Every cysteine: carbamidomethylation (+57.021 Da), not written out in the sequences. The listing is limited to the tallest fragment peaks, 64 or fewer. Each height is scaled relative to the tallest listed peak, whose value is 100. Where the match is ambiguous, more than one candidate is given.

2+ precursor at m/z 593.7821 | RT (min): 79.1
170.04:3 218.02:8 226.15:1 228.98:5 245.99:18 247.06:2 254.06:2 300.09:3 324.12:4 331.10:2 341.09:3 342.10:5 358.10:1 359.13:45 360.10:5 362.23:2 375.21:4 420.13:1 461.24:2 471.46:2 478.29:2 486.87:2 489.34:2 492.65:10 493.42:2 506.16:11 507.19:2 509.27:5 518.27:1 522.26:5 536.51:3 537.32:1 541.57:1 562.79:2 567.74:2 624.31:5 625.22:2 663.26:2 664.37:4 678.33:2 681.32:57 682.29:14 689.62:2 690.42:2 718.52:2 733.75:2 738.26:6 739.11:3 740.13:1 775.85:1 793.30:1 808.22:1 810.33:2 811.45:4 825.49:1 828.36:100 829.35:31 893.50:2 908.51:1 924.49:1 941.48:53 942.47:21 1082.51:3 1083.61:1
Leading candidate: NMLFGDFTNK
How sure: confident
Close rivals: none found
Monoisotopic mass: 1185.5488 Da | Intensity explained: 81% | Bond coverage: 6 of 9 | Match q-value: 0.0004 | Protein: DUF1410 domain-containing protein (mhp446, Q600K9) | Taxon: Mesomycoplasma hyopneumoniae | Measured neutral mass: 1185.550 Da | Order not fixed by the main ion series: N1-M2, T8-K10
Marked peaks:
170.04 3 ?
218.02 8 a2
226.15 1 ?
228.98 5 b2-NH3
245.99 18 b2
247.06 2 ?
254.06 2 ?
300.09 3 ?
324.12 4 ?
331.10 2 a3
341.09 3 ?
342.10 5 b3-NH3
358.10 1 ?
359.13 45 b3
360.10 5 b3 isotope
362.23 2 y3
375.21 4 ?
420.13 1 ?
461.24 2 ?
471.46 2 y8++
478.29 2 ?
486.87 2 ?
489.34 2 ?
492.65 10 ?
493.42 2 ?
506.16 11 b4
507.19 2 b4 isotope
509.27 5 y4
518.27 1 ?
522.26 5 ?
536.51 3 ?
537.32 1 ?
541.57 1 ?
562.79 2 ?
567.74 2 ?
624.31 5 y5
625.22 2 y5 isotope
663.26 2 y6-H2O
664.37 4 y6-NH3
678.33 2 b6
681.32 57 y6
682.29 14 y6 isotope
689.62 2 ?
690.42 2 ?
718.52 2 ?
733.75 2 ?
738.26 6 ?
739.11 3 ?
740.13 1 ?
775.85 1 ?
793.30 1 ?
808.22 1 ?
810.33 2 ?
811.45 4 y7-NH3
825.49 1 ?
828.36 100 y7
829.35 31 y7 isotope
893.50 2 ?
908.51 1 ?
924.49 1 ?
941.48 53 y8
942.47 21 y8 isotope
1082.51 3 ?
1083.61 1 ?

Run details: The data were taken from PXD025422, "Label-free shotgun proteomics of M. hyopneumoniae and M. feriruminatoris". The study covers Mesomycoplasma hyopneumoniae 232 and Mycoplasma feriruminatoris. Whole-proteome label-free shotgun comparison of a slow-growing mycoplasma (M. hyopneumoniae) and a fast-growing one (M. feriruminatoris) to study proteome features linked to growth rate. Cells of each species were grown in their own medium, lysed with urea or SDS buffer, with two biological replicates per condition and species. Recorded for this sample: strain: 232; material: cells; medium: Hayflick medium without glucose with 0.5% sodium pyruvate; time: 48 h growth. Protein digestion was performed with trypsin. Note that the data were acquired on LTQ Orbitrap Velos with CID fragmentation. The fragment scans are low resolution (about ±0.5 m/z).